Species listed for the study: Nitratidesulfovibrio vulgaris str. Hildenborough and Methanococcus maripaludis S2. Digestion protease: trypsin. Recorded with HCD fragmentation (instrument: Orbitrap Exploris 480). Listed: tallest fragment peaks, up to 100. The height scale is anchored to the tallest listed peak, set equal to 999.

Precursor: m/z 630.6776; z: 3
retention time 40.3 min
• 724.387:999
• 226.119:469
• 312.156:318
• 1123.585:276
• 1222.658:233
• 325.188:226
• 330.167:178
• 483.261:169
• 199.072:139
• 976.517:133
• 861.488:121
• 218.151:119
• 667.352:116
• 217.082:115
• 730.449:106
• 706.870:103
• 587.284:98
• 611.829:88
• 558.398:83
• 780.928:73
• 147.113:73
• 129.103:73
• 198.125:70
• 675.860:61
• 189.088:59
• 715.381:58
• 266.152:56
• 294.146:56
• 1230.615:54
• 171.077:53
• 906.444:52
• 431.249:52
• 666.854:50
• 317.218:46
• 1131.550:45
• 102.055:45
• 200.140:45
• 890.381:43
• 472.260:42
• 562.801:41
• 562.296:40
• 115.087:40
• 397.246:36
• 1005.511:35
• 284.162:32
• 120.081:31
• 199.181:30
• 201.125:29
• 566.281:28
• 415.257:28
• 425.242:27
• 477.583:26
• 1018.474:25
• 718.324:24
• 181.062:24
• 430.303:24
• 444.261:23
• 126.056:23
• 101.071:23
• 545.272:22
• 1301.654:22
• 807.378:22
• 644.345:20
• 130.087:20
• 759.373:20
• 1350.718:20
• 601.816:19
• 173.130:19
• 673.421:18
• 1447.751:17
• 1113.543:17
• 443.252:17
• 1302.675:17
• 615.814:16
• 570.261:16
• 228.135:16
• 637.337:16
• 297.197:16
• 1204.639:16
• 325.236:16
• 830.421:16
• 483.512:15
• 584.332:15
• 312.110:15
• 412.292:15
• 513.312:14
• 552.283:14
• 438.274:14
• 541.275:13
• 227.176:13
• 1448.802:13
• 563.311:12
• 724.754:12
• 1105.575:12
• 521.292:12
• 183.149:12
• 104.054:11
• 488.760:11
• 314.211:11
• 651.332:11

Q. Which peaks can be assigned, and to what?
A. 147.11 = y1 | 218.15 = y2 | 317.22 = y3 | 430.30 = y4 | 558.40 = y5 | 673.42 = y6 | 730.45 = y7 | 861.49 = y8 | 431.25 = y8++ | 976.52 = y9 | 488.76 = y9++ | 1123.59 = y10 | 562.30 = y10++ | 1222.66 = y11 | 611.83 = y11++ | 1350.72 = y12 | 675.86 = y12++ | 724.39 = y13++ | 780.93 = y14++ | 217.08 = b2 | 330.17 = b3 | 443.25 = b4 | 129.10 = y1-H2O | 130.09 = y1-NH3 | 200.14 = y2-H2O | 201.13 = y2-NH3 | 412.29 = y4-H2O | 1105.58 = y10-H2O | 1204.64 = y11-H2O | 666.85 = y12-H2O++ | 667.35 = y12-NH3++ | 715.38 = y13-H2O++ | 199.07 = b2-H2O | 312.16 = b3-H2O | 425.24 = b4-H2O | 651.33 = b6-NH3 | 102.06 = a1 | 189.09 = a2 | 415.26 = a4 | 198.13 = int(PQ-CO) | 199.18 = int(LL-CO) | 226.12 = int(PQ) | 227.18 = int(LL) | 228.14 = int(QV) | 314.21 = int(SLL) | 325.19 = int(PQV) | 438.27 = int(LPQV) | 472.26 = int(PQVF) | 587.28 = int(PQVFD) | 718.32 = int(PQVFDM) | 101.07 = imm Q | 104.05 = imm M | 120.08 = imm F | 562.80 = y10++ isotope

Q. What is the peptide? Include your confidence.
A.
1. ESLLPQVFDMGDKLVAK 0.99

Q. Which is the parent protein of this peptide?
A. 5-formaminoimidazole-4-carboxamide-1-(beta)-D-ribofuranosyl 5'-monophosphate synthetase (purP, Q6LXH8, Methanococcus maripaludis), residues 265 to 281.

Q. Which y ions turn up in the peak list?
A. y1, y2, y3, y4, y5, y6, y7, y8, y9, y10, y11, y12, y13 and y14.

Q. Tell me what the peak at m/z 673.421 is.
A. Ion: y6. m/z: 673.421. Corresponds to the last 6 residues (DKLVAK), charge 1+.

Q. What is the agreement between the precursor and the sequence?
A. The calculated value is m/z 630.6729, and the resulting error is +7.5 ppm.